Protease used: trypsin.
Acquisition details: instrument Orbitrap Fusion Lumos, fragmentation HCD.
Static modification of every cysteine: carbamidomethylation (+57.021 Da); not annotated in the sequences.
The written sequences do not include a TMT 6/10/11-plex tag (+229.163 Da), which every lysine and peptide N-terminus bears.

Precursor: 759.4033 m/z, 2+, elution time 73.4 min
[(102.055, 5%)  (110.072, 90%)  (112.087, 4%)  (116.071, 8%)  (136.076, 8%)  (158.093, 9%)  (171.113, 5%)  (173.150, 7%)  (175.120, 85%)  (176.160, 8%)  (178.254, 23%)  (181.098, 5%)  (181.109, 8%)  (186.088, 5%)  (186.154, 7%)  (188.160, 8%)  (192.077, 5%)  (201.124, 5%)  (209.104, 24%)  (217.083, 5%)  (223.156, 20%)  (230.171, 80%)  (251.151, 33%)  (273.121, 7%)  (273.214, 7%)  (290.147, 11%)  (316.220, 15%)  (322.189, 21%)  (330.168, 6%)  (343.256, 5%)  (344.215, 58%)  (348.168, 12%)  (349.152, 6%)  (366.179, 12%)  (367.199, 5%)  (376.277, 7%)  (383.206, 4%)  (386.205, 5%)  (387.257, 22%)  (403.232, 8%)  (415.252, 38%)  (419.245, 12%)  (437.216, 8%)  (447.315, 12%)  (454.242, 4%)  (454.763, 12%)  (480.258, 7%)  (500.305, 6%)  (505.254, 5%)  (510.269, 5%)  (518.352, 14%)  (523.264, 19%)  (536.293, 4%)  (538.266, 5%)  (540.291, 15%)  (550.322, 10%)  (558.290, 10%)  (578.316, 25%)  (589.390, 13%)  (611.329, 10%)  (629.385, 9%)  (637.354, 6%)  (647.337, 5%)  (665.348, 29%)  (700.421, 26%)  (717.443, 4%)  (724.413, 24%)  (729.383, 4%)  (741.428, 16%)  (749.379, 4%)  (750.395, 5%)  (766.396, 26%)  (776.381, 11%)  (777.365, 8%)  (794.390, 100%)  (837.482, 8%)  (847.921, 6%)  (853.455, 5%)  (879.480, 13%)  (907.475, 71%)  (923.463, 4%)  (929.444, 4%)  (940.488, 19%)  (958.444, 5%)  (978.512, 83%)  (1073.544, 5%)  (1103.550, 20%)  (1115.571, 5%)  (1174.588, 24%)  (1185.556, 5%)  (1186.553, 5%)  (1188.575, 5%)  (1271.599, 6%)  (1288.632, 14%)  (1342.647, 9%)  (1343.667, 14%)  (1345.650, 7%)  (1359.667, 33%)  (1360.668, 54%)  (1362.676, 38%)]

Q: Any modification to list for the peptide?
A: No, none to report.

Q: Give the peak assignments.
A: y1 +R at 175.120 | y2 +D at 290.147 | y3 +L at 403.232 | y4 +H at 540.291 | y5 +A at 611.329 | y6 +L at 724.413 | y7 +E at 853.455 | y8 +S at 940.488 | y9 +Y at 1103.550 | y10 +A at 1174.588 | b1 +N at 344.215 | b2 +A at 415.252 | b3 +Y at 578.316 | b4 +S at 665.348 | b5 +E at 794.390 | b6 +L at 907.475 | b7 +A at 978.512 | b8 +H at 1115.571 | b8++ at 558.290 | y1-NH3 at 158.093 | y2-NH3 at 273.121 | y3-NH3 at 386.205 | y4-NH3 at 523.264 | y8-NH3 at 923.463 | b4-H2O at 647.337 | b5-H2O at 776.381 | b5-NH3 at 777.365 | a1 at 316.220 | a2 at 387.257 | a3 at 550.322 | a4 at 637.354 | a5 at 766.396 | a6 at 879.480 | precursor-H2O++ at 750.395 | int(AH-CO) at 181.109 | int(AH) at 209.104 | int(SE) at 217.083 | int(HL-CO) at 223.156 | int(HL) at 251.151 | int(LAH) at 322.189 | int(SEL) at 330.168 | int(HLD) at 366.179 | int(AHLD) at 437.216 | imm. E at 102.055 | imm. H at 110.072 | imm. R-NH3 at 112.087 | imm. Y at 136.076 | cleaved tag at 230.171

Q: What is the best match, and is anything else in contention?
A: {"NAYSELAHLDR": "99%"}

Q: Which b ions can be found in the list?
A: b1, b2, b3, b4, b5, b6, b7 and b8.

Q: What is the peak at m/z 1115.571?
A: Peak at m/z 1115.571, assigned b8: the first 8 residues (NAYSELAH), charge 1+.

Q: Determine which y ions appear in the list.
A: y1, y2, y3, y4, y5, y6, y7, y8, y9 and y10.

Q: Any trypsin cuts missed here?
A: Zero.